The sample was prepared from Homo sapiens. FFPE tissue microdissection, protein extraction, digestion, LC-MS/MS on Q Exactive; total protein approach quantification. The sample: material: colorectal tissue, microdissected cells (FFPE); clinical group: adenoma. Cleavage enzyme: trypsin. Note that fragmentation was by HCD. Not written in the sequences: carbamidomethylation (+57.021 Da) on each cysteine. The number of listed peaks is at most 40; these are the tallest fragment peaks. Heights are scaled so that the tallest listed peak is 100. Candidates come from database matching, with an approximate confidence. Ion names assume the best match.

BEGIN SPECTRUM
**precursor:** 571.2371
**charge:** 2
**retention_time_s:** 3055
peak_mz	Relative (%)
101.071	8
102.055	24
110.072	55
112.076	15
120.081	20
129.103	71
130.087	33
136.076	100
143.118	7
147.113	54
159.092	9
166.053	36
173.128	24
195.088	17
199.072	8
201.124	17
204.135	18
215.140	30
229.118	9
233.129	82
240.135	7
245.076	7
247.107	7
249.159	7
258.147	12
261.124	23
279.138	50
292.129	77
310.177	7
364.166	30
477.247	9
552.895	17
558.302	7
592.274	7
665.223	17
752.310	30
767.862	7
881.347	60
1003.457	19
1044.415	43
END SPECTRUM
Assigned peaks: y1+ +K (147.11) | y2+ +G (204.14) | y3+ +C (364.17) | y4+ +L (477.25) | y5+ +D (592.27) | y6+ +C (752.31) | y7+ +E (881.35) | y8+ +Y (1044.42) | b2+ +PY (261.12) | b5+ +ECD (665.22) | y1-H2O+ (129.10) | y1-NH3+ (130.09) | a2+ (233.13) | internal-DL-CO (201.12) | internal-DL (229.12) | Imm-E (102.06) | Imm-Y (136.08)
Top hit: PYECDLCGK
Certainty: 85%
Alternative assignments: PYECDICGK, probability 15%
Calculated mass: 1140.4580 Da; Matched intensity: 58%; Cleavages seen: 8 of 8; Observed mass: 1140.460 Da; Residues the ladder does not order: none